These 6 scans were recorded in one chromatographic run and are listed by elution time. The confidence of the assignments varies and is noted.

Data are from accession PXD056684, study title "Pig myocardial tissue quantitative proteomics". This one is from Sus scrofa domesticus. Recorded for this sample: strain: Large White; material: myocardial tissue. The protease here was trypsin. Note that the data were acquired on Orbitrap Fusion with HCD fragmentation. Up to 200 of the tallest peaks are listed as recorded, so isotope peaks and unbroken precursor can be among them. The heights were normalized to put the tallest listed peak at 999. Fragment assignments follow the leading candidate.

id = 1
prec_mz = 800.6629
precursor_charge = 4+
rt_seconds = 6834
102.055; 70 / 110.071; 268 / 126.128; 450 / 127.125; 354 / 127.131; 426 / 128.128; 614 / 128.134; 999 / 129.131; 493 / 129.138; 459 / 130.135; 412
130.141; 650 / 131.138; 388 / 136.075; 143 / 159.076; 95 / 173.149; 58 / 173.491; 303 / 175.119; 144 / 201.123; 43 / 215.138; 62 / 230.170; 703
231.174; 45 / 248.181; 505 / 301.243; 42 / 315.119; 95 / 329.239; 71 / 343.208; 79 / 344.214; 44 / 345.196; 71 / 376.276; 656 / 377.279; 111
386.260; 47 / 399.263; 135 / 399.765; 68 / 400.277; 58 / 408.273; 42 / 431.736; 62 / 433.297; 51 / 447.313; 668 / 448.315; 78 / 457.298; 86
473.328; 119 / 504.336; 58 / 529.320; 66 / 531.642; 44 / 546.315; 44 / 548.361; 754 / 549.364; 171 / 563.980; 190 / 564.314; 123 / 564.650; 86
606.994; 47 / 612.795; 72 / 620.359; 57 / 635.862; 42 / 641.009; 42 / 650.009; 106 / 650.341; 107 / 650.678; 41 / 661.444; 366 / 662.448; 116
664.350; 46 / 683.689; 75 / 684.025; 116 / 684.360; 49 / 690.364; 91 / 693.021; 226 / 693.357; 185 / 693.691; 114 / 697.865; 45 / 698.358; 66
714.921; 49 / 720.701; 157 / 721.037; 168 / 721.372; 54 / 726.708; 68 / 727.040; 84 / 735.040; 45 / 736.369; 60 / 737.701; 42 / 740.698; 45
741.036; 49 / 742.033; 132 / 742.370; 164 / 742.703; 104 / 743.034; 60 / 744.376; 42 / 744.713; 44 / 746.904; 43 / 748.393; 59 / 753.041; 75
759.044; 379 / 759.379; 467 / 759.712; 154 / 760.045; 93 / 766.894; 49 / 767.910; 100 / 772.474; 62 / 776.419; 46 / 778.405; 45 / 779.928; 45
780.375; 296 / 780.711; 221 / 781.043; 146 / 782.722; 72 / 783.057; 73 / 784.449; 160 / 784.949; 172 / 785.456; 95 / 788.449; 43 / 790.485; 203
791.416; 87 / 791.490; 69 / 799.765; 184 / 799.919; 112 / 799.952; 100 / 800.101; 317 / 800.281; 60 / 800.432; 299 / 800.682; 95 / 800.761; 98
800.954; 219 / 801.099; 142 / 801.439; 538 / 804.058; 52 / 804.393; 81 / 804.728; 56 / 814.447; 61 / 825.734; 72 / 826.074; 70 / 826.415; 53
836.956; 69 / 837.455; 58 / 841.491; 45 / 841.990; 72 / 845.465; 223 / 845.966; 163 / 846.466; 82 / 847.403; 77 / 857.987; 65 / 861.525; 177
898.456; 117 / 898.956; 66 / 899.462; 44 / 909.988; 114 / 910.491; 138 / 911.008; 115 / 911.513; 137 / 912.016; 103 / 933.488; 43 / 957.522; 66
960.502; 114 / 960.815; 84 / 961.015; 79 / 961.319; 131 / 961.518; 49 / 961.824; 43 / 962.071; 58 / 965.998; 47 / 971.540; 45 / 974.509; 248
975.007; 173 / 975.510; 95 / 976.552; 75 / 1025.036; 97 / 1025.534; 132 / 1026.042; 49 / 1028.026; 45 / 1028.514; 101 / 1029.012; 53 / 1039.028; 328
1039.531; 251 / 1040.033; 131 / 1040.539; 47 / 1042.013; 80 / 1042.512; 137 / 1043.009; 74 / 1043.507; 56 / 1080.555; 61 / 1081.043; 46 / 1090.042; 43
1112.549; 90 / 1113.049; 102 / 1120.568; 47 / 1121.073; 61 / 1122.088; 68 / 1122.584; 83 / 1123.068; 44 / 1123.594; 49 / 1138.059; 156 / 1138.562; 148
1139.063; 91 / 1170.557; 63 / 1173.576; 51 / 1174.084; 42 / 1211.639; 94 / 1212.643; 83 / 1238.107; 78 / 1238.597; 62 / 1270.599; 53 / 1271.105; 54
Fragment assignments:
102.055: immonium E
126.128: reporter ion
127.125: reporter ion
127.131: reporter ion
128.128: reporter ion
128.134: reporter ion
129.131: reporter ion
129.138: reporter ion
130.135: reporter ion
130.141: reporter ion
131.138: reporter ion
215.138: int. LT
230.170: tag ion
231.174: tag ion M+1
301.243: a1
329.239: b1
376.276: y1
377.279: y1 M+1
399.263: b3-H2O++
399.765: b3-H2O++ M+1
408.273: b3++
447.313: y2
448.315: y2 M+1
548.361: y3
549.364: y3 M+1
563.980: b10+++
564.314: b10+++ M+1
564.650: b10+++ M+2
606.994: b11+++
650.009: b12+++
650.341: b12+++ M+1
650.678: b12+++ M+2
661.444: y4
662.448: y4 M+1
693.021: b13+++
693.357: b13+++ M+1
693.691: b13+++ M+2
714.921: b8-NH3++
742.033: b14+++
742.370: b14+++ M+1
742.703: b14+++ M+2
743.034: b14+++ M+3
772.474: y5-H2O
780.375: b15+++
780.711: b15+++ M+1
781.043: b15+++ M+2
790.485: y5
791.490: y5 M+1
804.058: b16+++
804.393: b16+++ M+1
804.728: b16+++ M+2
836.956: b10-NH3++
837.455: b10-NH3++ M+1
845.465: b10++
845.966: b10++ M+1
846.466: b10++ M+2
861.525: y6
909.988: b11++
910.491: b11++ M+1
965.998: b12-NH3++
974.509: b12++
975.007: b12++ M+1
975.510: b12++ M+2
976.552: y7
1039.028: b13++
1039.531: b13++ M+1
1040.033: b13++ M+2
1040.539: b13++ M+3
1112.549: b14++
1113.049: b14++ M+1
Peptide matches: {"(+229.16)-VK(+229.16)EMTERLEDEEEM(+15.99)N(+0.98)AELTAK(+229.16)": "probable, 95%"}
Modified residues: a TMT 6/10/11-plex tag on the N-terminus, a TMT 6/10/11-plex tag on K2, oxidation on M14, deamidation on N15 and a TMT 6/10/11-plex tag on K21
Calculated mass: 3198.6244 Da

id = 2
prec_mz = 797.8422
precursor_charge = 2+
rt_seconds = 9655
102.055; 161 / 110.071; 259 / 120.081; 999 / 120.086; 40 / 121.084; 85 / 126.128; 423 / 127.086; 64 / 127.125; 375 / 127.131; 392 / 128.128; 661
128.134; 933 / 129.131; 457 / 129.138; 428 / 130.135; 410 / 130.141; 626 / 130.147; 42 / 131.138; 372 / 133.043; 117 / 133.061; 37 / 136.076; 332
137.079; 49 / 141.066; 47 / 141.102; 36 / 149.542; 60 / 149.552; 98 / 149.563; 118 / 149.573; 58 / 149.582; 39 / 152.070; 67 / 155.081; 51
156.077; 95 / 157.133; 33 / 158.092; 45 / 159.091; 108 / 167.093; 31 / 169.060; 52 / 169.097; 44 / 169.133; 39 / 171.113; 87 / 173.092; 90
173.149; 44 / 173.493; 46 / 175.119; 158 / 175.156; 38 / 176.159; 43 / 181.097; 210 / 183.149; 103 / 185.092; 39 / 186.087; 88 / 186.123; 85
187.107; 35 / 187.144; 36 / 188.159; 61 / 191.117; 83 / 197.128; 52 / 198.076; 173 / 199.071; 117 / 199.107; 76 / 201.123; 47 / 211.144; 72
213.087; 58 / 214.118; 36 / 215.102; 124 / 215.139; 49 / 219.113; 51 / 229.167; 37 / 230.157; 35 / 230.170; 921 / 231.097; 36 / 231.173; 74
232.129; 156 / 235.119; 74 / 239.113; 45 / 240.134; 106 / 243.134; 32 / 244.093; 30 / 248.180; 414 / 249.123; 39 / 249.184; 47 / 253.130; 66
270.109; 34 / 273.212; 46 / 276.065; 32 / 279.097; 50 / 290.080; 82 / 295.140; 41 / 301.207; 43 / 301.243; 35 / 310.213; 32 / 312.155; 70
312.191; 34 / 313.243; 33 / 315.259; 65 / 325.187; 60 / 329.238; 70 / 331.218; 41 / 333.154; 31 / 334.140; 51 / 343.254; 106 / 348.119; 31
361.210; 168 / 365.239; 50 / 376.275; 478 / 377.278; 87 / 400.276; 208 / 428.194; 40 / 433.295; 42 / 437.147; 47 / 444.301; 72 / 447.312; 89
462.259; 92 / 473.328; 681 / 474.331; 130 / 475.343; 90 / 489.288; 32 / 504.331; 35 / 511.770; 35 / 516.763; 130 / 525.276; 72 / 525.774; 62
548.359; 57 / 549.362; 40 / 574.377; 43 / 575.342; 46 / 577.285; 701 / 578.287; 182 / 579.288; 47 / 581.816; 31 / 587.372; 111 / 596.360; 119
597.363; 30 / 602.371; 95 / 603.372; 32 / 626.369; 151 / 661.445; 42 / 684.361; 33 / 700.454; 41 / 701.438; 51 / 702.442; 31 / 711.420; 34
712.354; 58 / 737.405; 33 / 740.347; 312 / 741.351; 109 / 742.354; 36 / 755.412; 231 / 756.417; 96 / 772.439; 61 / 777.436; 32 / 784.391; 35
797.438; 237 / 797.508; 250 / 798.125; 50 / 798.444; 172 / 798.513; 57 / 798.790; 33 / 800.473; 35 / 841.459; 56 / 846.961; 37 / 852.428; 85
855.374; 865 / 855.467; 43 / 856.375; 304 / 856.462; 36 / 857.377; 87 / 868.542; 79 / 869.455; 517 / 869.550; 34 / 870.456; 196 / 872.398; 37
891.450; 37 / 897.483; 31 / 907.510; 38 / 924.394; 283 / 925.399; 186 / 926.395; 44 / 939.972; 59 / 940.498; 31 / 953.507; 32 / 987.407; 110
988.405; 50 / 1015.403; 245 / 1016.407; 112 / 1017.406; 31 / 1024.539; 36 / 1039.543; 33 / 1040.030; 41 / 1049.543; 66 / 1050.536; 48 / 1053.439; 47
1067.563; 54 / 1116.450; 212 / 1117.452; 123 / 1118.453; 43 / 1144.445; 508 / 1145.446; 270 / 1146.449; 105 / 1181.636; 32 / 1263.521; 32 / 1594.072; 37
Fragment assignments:
102.055: immonium E
120.081: immonium F
121.084: immonium F M+1
126.128: reporter ion
127.125: reporter ion
127.131: reporter ion
128.128: reporter ion
128.134: reporter ion
129.131: reporter ion
129.138: reporter ion
130.135: reporter ion
130.141: reporter ion
130.147: reporter ion
131.138: reporter ion
133.043: immonium C(cam)
136.076: immonium Y
137.079: immonium Y M+1
214.118: y2-H2O
215.102: y2-NH3
230.170: tag ion
231.173: tag ion M+1
232.129: y2
333.154: int. FAN
361.210: b1
437.147: int. C(+57.02)EF
462.259: b2
577.285: b3
578.287: b3 M+1
579.288: b3 M+2
712.354: a4
740.347: b4
741.351: b4 M+1
742.354: b4 M+2
855.374: b5
856.375: b5 M+1
857.377: b5 M+2
987.407: a6
988.405: a6 M+1
1015.403: b6
1016.407: b6 M+1
1017.406: b6 M+2
1116.450: a7
1117.452: a7 M+1
1118.453: a7 M+2
1144.445: b7
1145.446: b7 M+1
1146.449: b7 M+2
Peptide matches: {"(+229.16)-MTDYDC(+57.02)EFANV picked at isotope +1": "secure, 99%"}
Modified residues: a TMT 6/10/11-plex tag on the N-terminus and carbamidomethylation on C6
Calculated mass: 1592.6690 Da

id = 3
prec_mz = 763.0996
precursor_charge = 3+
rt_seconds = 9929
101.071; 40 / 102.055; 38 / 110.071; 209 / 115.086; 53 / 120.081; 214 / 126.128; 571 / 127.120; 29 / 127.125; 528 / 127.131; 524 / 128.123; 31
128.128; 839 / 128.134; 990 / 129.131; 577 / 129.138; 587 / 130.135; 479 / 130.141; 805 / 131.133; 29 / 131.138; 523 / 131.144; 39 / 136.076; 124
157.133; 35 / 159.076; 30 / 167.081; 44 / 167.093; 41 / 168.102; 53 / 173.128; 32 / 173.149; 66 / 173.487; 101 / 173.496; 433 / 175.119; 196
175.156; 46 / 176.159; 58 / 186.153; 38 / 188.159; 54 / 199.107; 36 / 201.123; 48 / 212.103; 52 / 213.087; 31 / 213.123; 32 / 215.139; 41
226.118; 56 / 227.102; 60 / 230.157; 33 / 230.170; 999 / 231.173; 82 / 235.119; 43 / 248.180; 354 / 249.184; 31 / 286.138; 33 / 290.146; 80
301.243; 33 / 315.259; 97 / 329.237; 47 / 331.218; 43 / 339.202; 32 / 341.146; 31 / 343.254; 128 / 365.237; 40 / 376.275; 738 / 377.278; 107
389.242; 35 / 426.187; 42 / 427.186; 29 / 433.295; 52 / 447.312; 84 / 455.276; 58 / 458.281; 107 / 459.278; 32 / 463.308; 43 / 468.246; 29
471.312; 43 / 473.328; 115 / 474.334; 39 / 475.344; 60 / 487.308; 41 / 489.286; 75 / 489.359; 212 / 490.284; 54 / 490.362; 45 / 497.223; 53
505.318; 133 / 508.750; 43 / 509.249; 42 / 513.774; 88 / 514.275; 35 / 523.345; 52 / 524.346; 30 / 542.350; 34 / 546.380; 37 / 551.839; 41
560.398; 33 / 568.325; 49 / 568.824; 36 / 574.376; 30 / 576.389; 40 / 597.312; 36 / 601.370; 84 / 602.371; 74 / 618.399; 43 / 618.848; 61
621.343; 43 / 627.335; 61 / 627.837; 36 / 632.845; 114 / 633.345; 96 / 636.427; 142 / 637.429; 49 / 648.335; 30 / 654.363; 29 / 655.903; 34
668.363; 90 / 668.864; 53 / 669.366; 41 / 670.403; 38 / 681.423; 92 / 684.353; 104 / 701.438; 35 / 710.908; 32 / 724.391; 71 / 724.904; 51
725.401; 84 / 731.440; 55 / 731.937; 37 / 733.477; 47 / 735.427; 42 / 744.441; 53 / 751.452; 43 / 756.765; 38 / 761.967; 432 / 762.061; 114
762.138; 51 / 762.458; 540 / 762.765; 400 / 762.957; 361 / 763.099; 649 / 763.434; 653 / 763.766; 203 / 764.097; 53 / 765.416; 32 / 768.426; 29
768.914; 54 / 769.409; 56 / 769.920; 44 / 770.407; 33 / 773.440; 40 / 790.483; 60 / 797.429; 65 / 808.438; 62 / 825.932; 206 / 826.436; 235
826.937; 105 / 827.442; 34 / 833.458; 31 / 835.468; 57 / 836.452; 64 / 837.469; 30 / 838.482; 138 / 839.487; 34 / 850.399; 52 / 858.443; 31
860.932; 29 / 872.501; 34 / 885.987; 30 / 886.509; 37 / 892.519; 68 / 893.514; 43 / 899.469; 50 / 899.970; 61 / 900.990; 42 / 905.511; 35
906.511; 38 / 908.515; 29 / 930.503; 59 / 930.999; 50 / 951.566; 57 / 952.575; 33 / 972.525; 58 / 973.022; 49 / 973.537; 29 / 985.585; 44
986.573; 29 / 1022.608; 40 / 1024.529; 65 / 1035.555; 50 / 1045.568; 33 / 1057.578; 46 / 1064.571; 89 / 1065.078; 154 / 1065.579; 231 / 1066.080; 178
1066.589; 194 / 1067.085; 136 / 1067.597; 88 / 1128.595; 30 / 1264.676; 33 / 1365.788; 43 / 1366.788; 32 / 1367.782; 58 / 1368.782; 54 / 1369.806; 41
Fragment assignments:
101.071: immonium Q
102.055: immonium E
120.081: immonium F
126.128: reporter ion
127.120: reporter ion
127.125: reporter ion
127.131: reporter ion
128.123: reporter ion
128.128: reporter ion
128.134: reporter ion
129.131: reporter ion
129.138: reporter ion
130.135: reporter ion
130.141: reporter ion
131.133: reporter ion
131.138: reporter ion
131.144: reporter ion
230.170: tag ion
231.173: tag ion M+1
315.259: a1
341.146: int. NPE
343.254: b1
376.275: y1
377.278: y1 M+1
455.276: b6++
471.312: b2
489.359: y2
490.362: y2 M+1
542.350: b3
568.325: b8++
568.824: b8++ M+1
632.845: b9++
633.345: b9++ M+1
636.427: y3
637.429: y3 M+1
668.363: b10++
668.864: b10++ M+1
669.366: b10++ M+2
681.423: b4-NH3
724.904: b11++
725.401: b11++ M+1
751.452: y4
756.765: precursor-H2O+++
762.765: precursor+++
763.099: precursor+++ M+1
763.434: precursor+++ M+2
763.766: precursor+++ M+3
768.426: b12++
825.932: b13++
826.436: b13++ M+1
826.937: b13++ M+2
827.442: b13++ M+3
838.482: y5
839.487: y5 M+1
892.519: b6-NH3
893.514: b6-NH3 M+1
899.469: b14++
899.970: b14++ M+1
951.566: y6
952.575: y6 M+1
972.525: y15++
973.022: y15++ M+1
1022.608: y7
1264.676: b9
Peptide matches: {"(+229.16)-IQARPNPEEALSDFLK(+229.16) picked at isotope +1": "secure, 99%"}
Modified residues: a TMT 6/10/11-plex tag on the N-terminus and a TMT 6/10/11-plex tag on K16
Calculated mass: 2285.2785 Da

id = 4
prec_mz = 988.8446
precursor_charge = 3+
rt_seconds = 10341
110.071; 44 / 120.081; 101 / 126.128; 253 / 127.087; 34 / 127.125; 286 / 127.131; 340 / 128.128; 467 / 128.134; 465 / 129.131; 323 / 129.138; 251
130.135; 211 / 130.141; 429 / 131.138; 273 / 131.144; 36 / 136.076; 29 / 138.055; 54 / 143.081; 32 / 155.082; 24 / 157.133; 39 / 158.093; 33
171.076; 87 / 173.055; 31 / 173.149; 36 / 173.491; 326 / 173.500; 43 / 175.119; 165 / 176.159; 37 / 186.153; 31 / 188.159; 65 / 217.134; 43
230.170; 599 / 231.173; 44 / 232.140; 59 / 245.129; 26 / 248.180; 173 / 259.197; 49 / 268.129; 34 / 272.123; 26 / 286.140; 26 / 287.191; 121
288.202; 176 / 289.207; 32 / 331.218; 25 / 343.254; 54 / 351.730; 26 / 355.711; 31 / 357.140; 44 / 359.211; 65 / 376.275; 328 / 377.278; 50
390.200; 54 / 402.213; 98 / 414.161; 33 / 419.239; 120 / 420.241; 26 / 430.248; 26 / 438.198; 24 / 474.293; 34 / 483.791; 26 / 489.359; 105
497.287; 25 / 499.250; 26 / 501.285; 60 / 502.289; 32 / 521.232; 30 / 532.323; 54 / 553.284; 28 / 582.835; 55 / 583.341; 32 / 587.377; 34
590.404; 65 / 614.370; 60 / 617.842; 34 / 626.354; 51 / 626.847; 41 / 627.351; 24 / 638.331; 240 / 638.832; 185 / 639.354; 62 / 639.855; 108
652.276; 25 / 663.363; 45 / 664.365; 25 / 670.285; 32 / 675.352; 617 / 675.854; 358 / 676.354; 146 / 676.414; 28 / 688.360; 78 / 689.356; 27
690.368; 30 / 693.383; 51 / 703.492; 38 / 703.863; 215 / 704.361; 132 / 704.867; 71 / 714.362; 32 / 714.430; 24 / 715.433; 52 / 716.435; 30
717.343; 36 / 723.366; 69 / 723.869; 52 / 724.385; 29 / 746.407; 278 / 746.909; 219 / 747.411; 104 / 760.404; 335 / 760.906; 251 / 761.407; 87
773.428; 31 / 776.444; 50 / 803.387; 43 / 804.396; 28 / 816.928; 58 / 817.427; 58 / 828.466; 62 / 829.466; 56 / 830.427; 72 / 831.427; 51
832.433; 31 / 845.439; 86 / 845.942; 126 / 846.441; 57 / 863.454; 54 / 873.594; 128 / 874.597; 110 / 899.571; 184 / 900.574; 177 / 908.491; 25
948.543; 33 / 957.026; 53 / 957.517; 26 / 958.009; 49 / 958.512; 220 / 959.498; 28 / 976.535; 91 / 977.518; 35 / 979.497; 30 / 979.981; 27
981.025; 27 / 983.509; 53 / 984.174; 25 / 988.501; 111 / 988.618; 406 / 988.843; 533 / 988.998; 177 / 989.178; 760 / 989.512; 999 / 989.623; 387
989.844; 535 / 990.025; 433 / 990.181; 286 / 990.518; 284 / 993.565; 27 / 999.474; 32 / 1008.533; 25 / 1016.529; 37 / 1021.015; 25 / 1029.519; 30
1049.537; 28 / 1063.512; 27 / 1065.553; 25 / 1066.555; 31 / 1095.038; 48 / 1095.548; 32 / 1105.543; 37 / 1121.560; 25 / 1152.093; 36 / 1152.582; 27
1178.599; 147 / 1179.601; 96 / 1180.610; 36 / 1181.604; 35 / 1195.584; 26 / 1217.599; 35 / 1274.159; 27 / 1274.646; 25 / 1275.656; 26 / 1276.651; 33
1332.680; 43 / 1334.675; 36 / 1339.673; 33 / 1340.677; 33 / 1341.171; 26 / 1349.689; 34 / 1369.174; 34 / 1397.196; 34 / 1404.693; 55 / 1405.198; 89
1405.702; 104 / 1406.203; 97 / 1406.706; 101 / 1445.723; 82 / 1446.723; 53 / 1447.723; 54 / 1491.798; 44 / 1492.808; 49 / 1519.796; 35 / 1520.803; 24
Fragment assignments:
120.081: immonium F
126.128: reporter ion
127.125: reporter ion
127.131: reporter ion
128.128: reporter ion
128.134: reporter ion
129.131: reporter ion
129.138: reporter ion
130.135: reporter ion
130.141: reporter ion
131.138: reporter ion
131.144: reporter ion
158.093: y1-NH3
175.119: y1
230.170: tag ion
231.173: tag ion M+1
259.197: a1
268.129: int. PP(+15.99)G
272.123: int. P(+15.99)GT
286.140: int. DGL
287.191: b1
355.711: b5++
357.140: int. P(+15.99)GAD
402.213: y3-NH3
414.161: int. P(+15.99)GADG
419.239: y3
420.241: y3 M+1
438.198: int. P(+15.99)GPP(+15.99)G
497.287: b3
532.323: y4
617.842: b11++
638.331: y11++
638.832: y11++ M+1
663.363: y5
664.365: y5 M+1
675.352: b12++
675.854: b12++ M+1
676.354: b12++ M+2
693.383: b5-NH3
703.863: b13++
704.361: b13++ M+1
704.867: b13++ M+2
714.362: y13-H2O++
723.366: y13++
723.869: y13++ M+1
760.404: b14++
760.906: b14++ M+1
761.407: b14++ M+2
776.444: y6
816.928: b15++
817.427: b15++ M+1
845.439: b16++
845.942: b16++ M+1
846.441: b16++ M+2
863.454: b7-NH3
976.535: b8-NH3
988.843: precursor+++
989.178: precursor+++ M+1
989.512: precursor+++ M+2
989.844: precursor+++ M+3
993.565: b8
1008.533: y8
1021.015: b20-NH3++
1029.519: b20++
1065.553: y9
1066.555: y9 M+1
1095.038: b21++
1095.548: b21++ M+1
1178.599: y10
1179.601: y10 M+1
1180.610: y10 M+2
1181.604: y10 M+3
1275.656: y11
1276.651: y11 M+1
1332.680: y12
1339.673: y26++
1349.689: b12
1445.723: y13
1446.723: y13 M+1
1447.723: y13 M+2
1491.798: a14
1492.808: a14 M+1
1519.796: b14
1520.803: b14 M+1
Peptide matches: {"(+229.16)-GPP(+15.99)GRP(+15.99)GLP(+15.99)GADGLP(+15.99)GPP(+15.99)GTMLMLPFR": "favoured, 65%"}

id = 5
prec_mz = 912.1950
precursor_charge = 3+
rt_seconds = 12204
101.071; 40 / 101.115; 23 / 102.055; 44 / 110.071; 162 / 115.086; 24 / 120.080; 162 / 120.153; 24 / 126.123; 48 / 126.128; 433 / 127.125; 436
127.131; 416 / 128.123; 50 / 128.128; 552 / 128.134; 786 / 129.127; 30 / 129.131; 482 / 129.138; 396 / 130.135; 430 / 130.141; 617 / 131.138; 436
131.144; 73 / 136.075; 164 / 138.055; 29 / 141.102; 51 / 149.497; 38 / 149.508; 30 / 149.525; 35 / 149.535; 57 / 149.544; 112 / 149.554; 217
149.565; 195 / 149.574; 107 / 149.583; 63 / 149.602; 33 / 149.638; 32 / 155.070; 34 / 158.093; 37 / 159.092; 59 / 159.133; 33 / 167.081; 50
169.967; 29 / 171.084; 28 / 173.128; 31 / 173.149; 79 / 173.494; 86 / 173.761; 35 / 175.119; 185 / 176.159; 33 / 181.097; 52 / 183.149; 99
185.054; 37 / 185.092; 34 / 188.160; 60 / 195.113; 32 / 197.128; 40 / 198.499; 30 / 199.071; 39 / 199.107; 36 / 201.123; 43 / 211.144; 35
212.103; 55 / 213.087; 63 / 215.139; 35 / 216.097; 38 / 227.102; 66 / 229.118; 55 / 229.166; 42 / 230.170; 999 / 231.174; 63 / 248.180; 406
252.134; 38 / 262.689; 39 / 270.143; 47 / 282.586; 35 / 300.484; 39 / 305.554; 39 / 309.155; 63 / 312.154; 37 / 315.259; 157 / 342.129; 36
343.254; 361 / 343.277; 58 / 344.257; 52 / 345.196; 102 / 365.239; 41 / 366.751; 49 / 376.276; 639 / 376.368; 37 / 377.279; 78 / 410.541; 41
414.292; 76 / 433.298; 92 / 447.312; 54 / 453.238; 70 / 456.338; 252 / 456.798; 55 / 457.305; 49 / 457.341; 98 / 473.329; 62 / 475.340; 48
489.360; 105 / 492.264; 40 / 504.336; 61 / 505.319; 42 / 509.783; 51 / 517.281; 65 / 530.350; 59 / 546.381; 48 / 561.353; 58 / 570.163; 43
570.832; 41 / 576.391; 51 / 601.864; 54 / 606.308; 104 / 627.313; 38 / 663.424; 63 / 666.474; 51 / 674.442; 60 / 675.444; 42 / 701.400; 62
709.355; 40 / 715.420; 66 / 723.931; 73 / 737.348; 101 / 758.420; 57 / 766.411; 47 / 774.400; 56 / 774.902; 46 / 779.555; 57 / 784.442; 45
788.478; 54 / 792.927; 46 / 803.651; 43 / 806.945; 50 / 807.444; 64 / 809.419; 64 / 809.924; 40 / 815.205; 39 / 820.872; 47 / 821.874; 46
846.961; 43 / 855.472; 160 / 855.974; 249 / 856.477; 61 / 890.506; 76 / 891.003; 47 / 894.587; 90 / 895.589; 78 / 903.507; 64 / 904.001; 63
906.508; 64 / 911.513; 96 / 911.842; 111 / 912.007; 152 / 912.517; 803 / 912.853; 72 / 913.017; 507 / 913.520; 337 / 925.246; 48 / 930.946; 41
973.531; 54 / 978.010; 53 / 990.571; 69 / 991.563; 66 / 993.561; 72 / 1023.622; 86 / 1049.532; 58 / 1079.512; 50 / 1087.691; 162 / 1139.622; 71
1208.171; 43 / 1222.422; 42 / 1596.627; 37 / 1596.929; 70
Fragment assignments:
102.055: immonium E
126.123: reporter ion
126.128: reporter ion
127.125: reporter ion
127.131: reporter ion
128.123: reporter ion
128.128: reporter ion
128.134: reporter ion
129.127: reporter ion
129.131: reporter ion
129.138: reporter ion
130.135: reporter ion
130.141: reporter ion
131.138: reporter ion
131.144: reporter ion
158.093: y1-NH3
175.119: y1
230.170: tag ion
231.174: tag ion M+1
315.259: a1
343.254: b1
344.257: b1 M+1
366.751: y4++
456.338: b2
457.341: b2 M+1
666.474: b4
701.400: y10++
758.420: y11++
779.555: b5
806.945: y12++
807.444: y12++ M+1
846.961: y13-NH3++
855.472: y13++
855.974: y13++ M+1
856.477: y13++ M+2
894.587: b6
895.589: b6 M+1
990.571: y6
1023.622: b7
Peptide matches: {"(+229.16)-ILPILDEPPNPTNVEESLK(+229.16)R picked at isotope +2": "secure, 99%"}
Modified residues: a TMT 6/10/11-plex tag on the N-terminus and a TMT 6/10/11-plex tag on K19
Calculated mass: 2731.5526 Da

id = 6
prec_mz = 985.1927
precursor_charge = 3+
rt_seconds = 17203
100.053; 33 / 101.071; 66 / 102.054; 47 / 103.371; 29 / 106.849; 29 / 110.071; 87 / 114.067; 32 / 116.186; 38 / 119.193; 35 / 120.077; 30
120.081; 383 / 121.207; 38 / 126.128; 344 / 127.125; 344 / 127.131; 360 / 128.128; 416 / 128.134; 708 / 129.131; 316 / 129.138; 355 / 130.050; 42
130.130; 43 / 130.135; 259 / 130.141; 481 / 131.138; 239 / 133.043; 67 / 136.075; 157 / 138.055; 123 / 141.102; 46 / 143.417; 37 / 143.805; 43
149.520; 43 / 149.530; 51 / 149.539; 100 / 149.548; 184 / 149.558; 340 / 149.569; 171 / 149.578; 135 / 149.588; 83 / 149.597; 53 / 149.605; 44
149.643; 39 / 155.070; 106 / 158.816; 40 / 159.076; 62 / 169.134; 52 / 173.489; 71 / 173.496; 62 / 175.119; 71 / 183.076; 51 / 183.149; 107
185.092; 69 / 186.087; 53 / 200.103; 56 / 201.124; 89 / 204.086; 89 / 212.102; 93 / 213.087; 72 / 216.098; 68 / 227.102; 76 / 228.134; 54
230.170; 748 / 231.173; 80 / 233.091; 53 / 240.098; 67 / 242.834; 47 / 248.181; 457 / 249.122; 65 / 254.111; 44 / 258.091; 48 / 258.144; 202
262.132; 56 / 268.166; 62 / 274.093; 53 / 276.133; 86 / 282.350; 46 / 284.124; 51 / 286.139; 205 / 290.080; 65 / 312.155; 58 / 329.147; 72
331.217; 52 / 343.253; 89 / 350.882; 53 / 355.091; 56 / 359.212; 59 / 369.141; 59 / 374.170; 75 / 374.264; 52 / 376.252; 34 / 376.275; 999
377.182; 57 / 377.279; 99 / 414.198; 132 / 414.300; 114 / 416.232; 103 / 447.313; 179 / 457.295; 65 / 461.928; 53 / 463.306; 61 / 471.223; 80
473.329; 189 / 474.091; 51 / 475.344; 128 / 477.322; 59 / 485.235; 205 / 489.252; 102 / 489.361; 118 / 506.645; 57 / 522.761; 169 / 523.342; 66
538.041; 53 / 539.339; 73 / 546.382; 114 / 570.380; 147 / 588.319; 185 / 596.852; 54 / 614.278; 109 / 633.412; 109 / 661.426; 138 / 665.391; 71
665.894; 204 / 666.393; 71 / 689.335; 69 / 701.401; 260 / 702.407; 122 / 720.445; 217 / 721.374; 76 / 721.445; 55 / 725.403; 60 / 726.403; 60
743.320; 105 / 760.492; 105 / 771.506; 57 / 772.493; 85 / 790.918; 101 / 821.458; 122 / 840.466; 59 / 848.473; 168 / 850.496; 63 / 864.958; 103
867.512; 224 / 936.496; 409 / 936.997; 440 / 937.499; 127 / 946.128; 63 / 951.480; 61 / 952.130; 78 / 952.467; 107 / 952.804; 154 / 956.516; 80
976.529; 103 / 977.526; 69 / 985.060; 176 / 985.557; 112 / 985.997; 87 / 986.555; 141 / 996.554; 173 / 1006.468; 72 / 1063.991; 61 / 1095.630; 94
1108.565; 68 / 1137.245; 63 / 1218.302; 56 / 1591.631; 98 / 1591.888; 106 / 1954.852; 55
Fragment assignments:
101.071: immonium Q
102.054: immonium E
120.081: immonium F
126.128: reporter ion
127.125: reporter ion
127.131: reporter ion
128.128: reporter ion
128.134: reporter ion
129.131: reporter ion
129.138: reporter ion
130.130: reporter ion
130.135: reporter ion
130.141: reporter ion
131.138: reporter ion
133.043: immonium C(cam)
230.170: tag ion
231.173: tag ion M+1
258.144: int. ISG
331.217: y3++
374.170: int. PFE
376.275: y1
377.279: y1 M+1
471.223: int. PPFE
475.344: y2
489.252: b3
588.319: b4
661.426: y3
665.391: y9++
665.894: y9++ M+1
666.393: y9++ M+2
701.401: b5
702.407: b5 M+1
760.492: y4
848.473: b6
976.529: b7
977.526: b7 M+1
Peptide matches: {"(+229.16)-GSDVIFQC(+57.02)EISGTPPFEVVWVK(+229.16) picked at isotope +1": "probable, 90%"}
Modified residues: a TMT 6/10/11-plex tag on the N-terminus, carbamidomethylation on C8 and a TMT 6/10/11-plex tag on K22
Calculated mass: 2951.5509 Da